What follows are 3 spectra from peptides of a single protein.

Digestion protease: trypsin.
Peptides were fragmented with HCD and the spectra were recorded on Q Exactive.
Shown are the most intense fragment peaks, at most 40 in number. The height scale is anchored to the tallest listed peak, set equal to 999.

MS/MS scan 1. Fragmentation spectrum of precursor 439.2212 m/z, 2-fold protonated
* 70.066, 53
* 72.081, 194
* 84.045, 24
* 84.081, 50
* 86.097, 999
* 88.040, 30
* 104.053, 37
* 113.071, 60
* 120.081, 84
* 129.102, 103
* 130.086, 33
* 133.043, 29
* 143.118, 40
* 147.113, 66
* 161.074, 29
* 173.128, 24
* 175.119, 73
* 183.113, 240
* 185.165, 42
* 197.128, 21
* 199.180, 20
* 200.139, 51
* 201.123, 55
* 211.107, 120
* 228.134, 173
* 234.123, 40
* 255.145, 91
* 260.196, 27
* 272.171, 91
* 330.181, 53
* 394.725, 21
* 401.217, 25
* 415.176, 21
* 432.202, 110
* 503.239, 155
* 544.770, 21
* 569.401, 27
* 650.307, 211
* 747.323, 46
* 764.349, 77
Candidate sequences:
1) LNFAC(+57.02)PR 0.99
Fragment matches: 70.066 immonium P | 86.097 immonium L/I | 120.081 immonium F | 133.043 immonium C(cam) | 175.119 y1 | 200.139 a2 | 211.107 b2-NH3 | 228.134 b2 | 255.145 y2-NH3 | 272.171 y2 | 415.176 y3-NH3 | 432.202 y3 | 503.239 y4 | 650.307 y5 | 747.323 y6-NH3 | 764.349 y6

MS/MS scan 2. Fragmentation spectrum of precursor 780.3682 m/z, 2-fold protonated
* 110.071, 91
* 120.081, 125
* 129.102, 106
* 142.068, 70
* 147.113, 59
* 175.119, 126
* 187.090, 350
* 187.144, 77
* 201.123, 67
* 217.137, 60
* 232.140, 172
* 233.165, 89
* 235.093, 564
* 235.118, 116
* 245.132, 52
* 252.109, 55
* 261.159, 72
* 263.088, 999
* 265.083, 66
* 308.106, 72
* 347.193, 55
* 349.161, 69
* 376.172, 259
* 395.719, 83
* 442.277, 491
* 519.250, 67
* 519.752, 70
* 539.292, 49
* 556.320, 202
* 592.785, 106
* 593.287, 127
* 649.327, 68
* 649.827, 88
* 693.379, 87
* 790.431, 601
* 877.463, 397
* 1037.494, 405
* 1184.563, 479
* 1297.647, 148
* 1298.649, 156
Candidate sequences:
1) MMIFC(+57.02)SPHNPIGR 0.99
Fragment matches: 110.071 immonium H | 120.081 immonium F | 175.119 y1 | 217.137 internal MI-CO | 232.140 y2 | 233.165 internal IF-CO | 235.093 a2 | 235.118 internal PH | 245.132 internal MI | 252.109 internal HN | 261.159 internal IF | 263.088 b2 | 308.106 internal FC(+57.02) | 347.193 y6(2+) | 349.161 internal PHN | 376.172 b3 | 395.719 y7(2+) | 442.277 y4 | 519.250 y9(2+) | 519.752 y9(2+)+i | 539.292 y5-NH3 | 556.320 y5 | 592.785 y10(2+) | 593.287 y10(2+)+i | 649.327 y11(2+) | 649.827 y11(2+)+i | 693.379 y6 | 790.431 y7 | 877.463 y8 | 1037.494 y9 | 1184.563 y10 | 1297.647 y11 | 1298.649 y11+i

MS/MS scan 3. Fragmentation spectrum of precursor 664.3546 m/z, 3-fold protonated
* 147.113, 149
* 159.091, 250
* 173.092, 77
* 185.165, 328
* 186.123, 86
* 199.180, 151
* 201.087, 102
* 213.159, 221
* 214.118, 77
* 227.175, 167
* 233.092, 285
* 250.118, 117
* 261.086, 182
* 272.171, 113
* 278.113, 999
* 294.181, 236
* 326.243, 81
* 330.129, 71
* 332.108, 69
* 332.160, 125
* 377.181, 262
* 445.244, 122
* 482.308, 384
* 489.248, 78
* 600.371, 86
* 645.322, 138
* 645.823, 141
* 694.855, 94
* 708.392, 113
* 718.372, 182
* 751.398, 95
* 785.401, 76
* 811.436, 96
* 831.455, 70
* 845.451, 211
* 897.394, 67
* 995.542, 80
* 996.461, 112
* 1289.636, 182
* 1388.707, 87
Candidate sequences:
1) YNVILVSDEIHSDLVFK 0.99
Fragment matches: 147.113 y1 | 185.165 internal VI-CO | 186.123 internal NV-CO | 199.180 internal IL-CO | 213.159 internal VI | 214.118 internal NV | 227.175 internal IL | 250.118 a2 | 261.086 b2-NH3 | 278.113 b2 | 294.181 y2 | 326.243 internal VIL | 332.108 internal SDE | 377.181 b3 | 645.322 y11(2+) | 645.823 y11(2+)+i | 694.855 y12(2+) | 708.392 y6 | 751.398 y13(2+) | 845.451 y7 | 1289.636 y11 | 1388.707 y12

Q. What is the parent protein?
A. cysteine-S-conjugate beta-lyase (Cthe_2800, A3DJ70, Acetivibrio thermocellus).

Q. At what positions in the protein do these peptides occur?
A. MMIFCSPHNPIGR (164-176), YNVILVSDEIHSDLVFK (193-209), LNFACPR (368-374).

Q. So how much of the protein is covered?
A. 37 of 393 amino acid residues (9%).